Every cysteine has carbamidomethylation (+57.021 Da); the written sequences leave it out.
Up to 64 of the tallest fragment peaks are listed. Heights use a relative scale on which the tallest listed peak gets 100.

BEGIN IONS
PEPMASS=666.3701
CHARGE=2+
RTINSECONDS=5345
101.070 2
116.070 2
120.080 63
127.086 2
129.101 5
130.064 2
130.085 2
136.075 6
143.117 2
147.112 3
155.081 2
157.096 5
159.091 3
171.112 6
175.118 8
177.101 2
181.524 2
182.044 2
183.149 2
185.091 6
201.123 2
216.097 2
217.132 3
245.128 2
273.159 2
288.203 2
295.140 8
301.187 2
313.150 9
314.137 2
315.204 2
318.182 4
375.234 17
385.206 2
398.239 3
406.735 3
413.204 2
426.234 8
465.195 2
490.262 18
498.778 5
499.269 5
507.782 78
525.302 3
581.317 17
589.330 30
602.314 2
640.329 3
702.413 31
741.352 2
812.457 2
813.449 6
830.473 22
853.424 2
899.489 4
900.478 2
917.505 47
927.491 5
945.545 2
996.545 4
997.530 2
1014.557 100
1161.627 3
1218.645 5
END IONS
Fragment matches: y1 +R at 175.12 | y2 +L at 288.20 | y3 +S at 375.23 | y4 +D at 490.26 | y5 +V at 589.33 | y6 +L at 702.41 | y7 +Q at 830.47 | y8 +S at 917.51 | y9 +P at 1014.56 | y9 2+ at 507.78 | y10 +F at 1161.63 | y10 2+ at 581.32 | y11 +G at 1218.65 | b2 +LG at 171.11 | b3 +F at 318.18 | y7-H2O at 812.46 | y7-NH3 at 813.45 | y7-H2O 2+ at 406.74 | y8-H2O at 899.49 | y8-NH3 at 900.48 | y9-H2O at 996.55 | y9-NH3 at 997.53 | y9-H2O 2+ at 498.78 | y9-NH3 2+ at 499.27 | a2 at 143.12 | int PS-CO at 157.10 | int PS at 185.09 | int SL at 201.12 | int SQ at 216.10 | int FP-CO at 217.13 | int FP at 245.13 | int PSQ-H2O at 295.14 | int PSQ at 313.15 | int PSQL at 426.23 | int PSQLV at 525.30 | int PSQLVD at 640.33 | immonium Q at 101.07 | immonium F at 120.08
Peptide: LGFPSQLVDSLR 99%
Modified residues: none
Chemical formula: C60H98N16O18
Calculated mass: 1330.7245 Da
Precursor error: +0.9 ppm
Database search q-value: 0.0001
Source protein: DEAD-box ATP-dependent RNA helicase 3 (KIW84_064259, A0A9D4WDV2)
Residues: 99-110
Observed mass: 1330.726 Da
Residues the ladder does not order: none

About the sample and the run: Sample organism: Lathyrus oleraceus. Experimental condition: material: chloroplast membrane fraction; extract: sucrose gradient membrane fraction, in-gel tryptic digest. Proteins were subjected to digestion with trypsin. Data acquired on Orbitrap Eclipse.